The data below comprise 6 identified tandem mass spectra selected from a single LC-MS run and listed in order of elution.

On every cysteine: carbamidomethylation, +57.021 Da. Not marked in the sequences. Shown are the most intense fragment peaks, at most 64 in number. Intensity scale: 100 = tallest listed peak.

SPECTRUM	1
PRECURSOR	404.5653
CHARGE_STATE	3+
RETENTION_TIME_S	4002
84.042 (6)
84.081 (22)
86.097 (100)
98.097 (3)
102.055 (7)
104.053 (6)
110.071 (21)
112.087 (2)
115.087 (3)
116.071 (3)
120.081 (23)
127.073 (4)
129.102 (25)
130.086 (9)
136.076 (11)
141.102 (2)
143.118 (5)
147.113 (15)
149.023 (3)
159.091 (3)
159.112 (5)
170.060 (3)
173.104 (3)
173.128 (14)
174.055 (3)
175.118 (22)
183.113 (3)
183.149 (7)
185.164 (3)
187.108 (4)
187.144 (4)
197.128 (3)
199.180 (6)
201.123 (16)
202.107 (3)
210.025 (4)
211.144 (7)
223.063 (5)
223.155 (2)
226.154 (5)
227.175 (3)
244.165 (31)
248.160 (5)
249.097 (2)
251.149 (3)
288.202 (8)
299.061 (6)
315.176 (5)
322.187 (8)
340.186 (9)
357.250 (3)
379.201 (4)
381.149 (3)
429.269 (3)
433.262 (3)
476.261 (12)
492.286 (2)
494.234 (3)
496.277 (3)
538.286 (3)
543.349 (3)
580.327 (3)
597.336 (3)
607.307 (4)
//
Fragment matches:
K-NH3 immonium: 84.08
L/I immonium: 86.10
E immonium: 102.06
M immonium: 104.05
H immonium: 110.07
y_2-NH3(2+): 116.07
y_1-H2O: 129.10
y_1-NH3: 130.09
y_1: 147.11
y_2: 248.16
y_3: 379.20
internal NEH: 381.15
y_4: 492.29
b_4: 494.23
Top hit: LNEHLILMTK [99%]
Precursor mass error: -0.3 ppm | From protein: Proteasome regulatory subunit-related (G4LX66) | Residues: 76-85

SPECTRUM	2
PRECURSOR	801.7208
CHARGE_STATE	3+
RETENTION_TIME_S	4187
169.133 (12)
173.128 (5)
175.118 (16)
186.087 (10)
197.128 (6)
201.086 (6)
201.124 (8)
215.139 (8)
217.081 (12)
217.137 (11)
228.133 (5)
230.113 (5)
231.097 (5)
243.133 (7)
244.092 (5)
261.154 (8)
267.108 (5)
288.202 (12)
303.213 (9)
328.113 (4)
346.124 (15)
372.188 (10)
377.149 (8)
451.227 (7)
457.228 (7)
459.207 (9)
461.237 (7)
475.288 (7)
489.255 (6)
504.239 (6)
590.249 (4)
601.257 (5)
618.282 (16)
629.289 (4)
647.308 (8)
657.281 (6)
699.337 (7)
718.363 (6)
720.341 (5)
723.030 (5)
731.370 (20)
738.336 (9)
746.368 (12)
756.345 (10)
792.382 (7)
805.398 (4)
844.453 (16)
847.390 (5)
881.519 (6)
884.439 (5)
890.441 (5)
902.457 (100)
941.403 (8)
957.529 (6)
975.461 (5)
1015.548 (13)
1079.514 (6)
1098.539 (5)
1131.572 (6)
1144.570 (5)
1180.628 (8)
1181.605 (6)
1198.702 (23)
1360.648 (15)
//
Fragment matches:
b_3: 186.09
y_2: 261.15
y_3-NH3: 372.19
y_4: 504.24
y_5-NH3: 601.26
y_5: 618.28
y_6: 731.37
y_7: 844.45
b_16-H2O(2+): 884.44
b_9-H2O: 941.40
y_8: 957.53
Top hit: GGAEDTYKHEQTELLLNDQNK [90%]
Precursor mass error: +2.3 ppm

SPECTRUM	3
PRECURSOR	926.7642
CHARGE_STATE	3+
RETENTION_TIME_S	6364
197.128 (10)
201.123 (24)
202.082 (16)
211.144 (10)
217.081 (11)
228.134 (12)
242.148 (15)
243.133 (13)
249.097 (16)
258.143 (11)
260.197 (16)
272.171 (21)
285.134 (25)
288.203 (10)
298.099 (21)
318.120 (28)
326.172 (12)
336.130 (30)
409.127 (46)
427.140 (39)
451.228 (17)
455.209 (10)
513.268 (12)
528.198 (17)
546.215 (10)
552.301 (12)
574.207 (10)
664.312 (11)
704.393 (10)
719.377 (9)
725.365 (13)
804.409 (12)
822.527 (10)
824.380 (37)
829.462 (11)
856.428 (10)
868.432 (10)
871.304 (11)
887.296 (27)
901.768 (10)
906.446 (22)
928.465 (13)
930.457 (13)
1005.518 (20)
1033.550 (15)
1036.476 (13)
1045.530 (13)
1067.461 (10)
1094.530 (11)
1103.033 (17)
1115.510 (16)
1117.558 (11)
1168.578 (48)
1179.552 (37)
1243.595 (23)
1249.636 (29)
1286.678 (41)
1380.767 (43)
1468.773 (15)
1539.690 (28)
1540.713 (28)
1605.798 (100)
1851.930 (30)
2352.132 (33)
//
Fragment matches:
y_2: 260.20
internal PLD: 326.17
b_3-H2O: 409.13
b_3: 427.14
internal PLDE: 455.21
b_9(2+): 546.22
y_4: 552.30
b_4: 574.21
b_7-H2O: 871.30
y_8: 1033.55
y_19-NH3(2+): 1094.53
y_19(2+): 1103.03
y_11: 1380.77
y_20: 2352.13
Top hit: ECHFEADTTGYSPLHRPLDEYIK [90%]
Precursor mass error: -1.7 ppm

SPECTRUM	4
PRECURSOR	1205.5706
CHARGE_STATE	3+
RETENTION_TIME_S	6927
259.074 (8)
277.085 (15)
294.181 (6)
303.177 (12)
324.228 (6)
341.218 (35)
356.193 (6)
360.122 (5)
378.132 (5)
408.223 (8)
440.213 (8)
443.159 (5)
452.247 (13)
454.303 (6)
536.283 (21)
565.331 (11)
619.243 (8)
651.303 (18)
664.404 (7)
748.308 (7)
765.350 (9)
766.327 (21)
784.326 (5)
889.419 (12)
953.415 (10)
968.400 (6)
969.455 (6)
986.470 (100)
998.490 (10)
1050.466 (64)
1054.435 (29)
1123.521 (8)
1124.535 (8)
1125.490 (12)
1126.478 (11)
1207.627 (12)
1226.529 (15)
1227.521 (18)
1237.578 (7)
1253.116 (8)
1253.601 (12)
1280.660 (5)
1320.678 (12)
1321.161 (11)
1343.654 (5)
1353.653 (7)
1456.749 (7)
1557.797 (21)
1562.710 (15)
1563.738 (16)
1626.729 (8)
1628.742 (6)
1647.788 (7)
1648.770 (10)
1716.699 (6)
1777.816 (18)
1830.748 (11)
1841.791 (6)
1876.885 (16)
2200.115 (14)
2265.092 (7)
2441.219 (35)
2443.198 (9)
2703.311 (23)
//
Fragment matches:
b_2-H2O: 259.07
b_2: 277.09
y_2: 303.18
internal PII: 324.23
b_3-H2O: 360.12
b_3: 378.13
internal PVEN: 440.21
internal PGSPI: 452.25
internal PGSPII: 565.33
b_6-H2O: 619.24
y_12(2+): 765.35
b_7: 784.33
y_7-CH4SO: 889.42
y_7: 953.42
y_8-CH4SO: 986.47
y_8: 1050.47
y_9-CH4SO: 1123.52
y_22(2+): 1253.12
y_24-NH3(2+): 1343.65
y_13: 1626.73
y_15-CH4SO: 1777.82
y_16-CH4SO: 1876.89
y_19-CH4SO: 2200.12
y_22-CH4SO: 2441.22
y_24: 2703.31
Top hit: M(ox)ETTGTFQPTPGSPIIVNTPVENHPPM(ox)NYEQR [90%]
Precursor mass error: +2.3 ppm | From protein: OCIA domain-containing protein (G4VJT4) | Residues: 99-130

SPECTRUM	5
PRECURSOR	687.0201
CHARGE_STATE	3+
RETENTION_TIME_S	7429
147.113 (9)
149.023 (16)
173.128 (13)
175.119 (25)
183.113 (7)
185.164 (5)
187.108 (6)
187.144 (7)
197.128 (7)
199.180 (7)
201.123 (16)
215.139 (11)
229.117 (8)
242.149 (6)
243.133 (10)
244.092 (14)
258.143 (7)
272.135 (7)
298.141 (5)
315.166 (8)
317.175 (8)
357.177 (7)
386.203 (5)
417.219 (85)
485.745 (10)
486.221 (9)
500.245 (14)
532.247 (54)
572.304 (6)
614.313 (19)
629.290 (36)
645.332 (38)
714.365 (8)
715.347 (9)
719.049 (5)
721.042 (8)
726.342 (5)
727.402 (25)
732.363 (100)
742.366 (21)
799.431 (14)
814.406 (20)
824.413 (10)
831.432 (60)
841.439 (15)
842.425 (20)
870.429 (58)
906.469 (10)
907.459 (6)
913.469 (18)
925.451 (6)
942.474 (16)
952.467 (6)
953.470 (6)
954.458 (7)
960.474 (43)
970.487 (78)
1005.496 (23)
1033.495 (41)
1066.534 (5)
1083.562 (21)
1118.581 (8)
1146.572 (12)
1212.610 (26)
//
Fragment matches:
y_1: 147.11
y_2-NH3: 258.14
internal PAE: 298.14
y_6(2+): 315.17
y_3-H2O: 386.20
internal DELQ: 486.22
b_4: 500.25
y_5: 572.30
b_5: 629.29
y_7-NH3: 726.34
b_6: 742.37
y_8: 814.41
b_7: 870.43
y_9: 913.47
a_8: 1005.50
b_8: 1033.50
a_9: 1118.58
b_9: 1146.57
Top hit: RLDDELQYIVANGPAEQK [99%]
Precursor mass error: +0.1 ppm

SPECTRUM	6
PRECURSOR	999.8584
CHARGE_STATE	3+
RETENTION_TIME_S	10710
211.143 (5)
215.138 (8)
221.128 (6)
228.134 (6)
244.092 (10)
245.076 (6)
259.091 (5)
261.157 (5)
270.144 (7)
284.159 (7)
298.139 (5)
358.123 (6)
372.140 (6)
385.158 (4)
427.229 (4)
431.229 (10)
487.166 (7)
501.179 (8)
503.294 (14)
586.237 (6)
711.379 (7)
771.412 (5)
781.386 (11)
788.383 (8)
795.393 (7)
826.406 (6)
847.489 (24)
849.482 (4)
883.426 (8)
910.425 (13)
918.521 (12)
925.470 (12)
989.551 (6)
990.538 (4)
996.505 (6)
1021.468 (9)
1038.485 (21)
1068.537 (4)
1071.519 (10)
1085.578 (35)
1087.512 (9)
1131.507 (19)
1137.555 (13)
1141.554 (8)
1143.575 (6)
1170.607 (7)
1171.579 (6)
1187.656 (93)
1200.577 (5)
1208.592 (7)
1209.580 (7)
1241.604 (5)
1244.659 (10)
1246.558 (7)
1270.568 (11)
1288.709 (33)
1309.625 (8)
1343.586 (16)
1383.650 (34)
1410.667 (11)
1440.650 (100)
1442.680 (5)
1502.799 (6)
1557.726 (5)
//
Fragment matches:
b_2: 211.14
internal VAG: 228.13
internal AGD: 244.09
internal PTA: 270.14
b_6: 711.38
b_7: 826.41
y_7: 847.49
y_8: 918.52
b_8: 925.47
y_9: 989.55
b_9: 996.51
y_11: 1187.66
y_12: 1288.71
b_14: 1383.65
Top hit: IPYTHVDVAGSAGDINVTPTAAPLLMFAR [90%]
Precursor mass error: +3.5 ppm

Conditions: Sample origin: Schistosoma mansoni. Conditions of this sample: material: male posterior third (back end); time: adult, 45 days after mouse infection; sex: male. Enzyme used for proteolysis: trypsin.